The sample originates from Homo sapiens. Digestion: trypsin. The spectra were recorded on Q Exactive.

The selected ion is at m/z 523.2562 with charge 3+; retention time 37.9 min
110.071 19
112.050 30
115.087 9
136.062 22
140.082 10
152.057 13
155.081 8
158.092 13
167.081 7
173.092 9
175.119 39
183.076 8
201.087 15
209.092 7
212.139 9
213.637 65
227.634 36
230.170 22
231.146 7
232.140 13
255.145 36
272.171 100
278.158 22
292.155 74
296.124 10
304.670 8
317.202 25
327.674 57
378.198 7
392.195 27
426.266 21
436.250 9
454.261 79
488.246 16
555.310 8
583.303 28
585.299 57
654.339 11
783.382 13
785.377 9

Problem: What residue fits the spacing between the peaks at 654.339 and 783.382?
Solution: The gap is 129.043, which matches glutamate (E), residue mass 129.043.

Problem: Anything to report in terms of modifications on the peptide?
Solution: Yes. What should be reported: a TMT 6/10/11-plex tag on the N-terminus.

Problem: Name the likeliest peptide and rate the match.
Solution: [TMT6plex]-SHEAEAEPSEPR (0.99)

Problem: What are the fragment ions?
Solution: {"Imm-H": 110.071, "y1-NH3+": 158.092, "internal EA-CO": 173.092, "y1+": 175.119, "internal EA-H2O": 183.076, "internal EA": 201.087, "b2++": 227.634, "cleaved tag": 230.170, "y2-NH3+": 255.145, "y2+": 272.171, "b3++": 292.155, "b1+": 317.202, "b4++": 327.674, "b5++": 392.195, "a2+": 426.266, "b2-H2O+": 436.250, "b2+": 454.261, "y4+": 488.246, "a3+": 555.310, "b3+": 583.303, "y5+": 585.299, "b4+": 654.339, "b5+": 783.382, "y7+": 785.377}

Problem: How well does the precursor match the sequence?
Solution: Referenced to the computed m/z of 523.2565, the error is -0.6 ppm.

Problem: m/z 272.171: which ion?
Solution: The peak at m/z 272.171 belongs to y2+, i.e. the last 2 residues (PR), charge 1+.

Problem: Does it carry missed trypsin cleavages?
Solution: None present.

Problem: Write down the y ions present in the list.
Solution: y1, y2, y4, y5 and y7.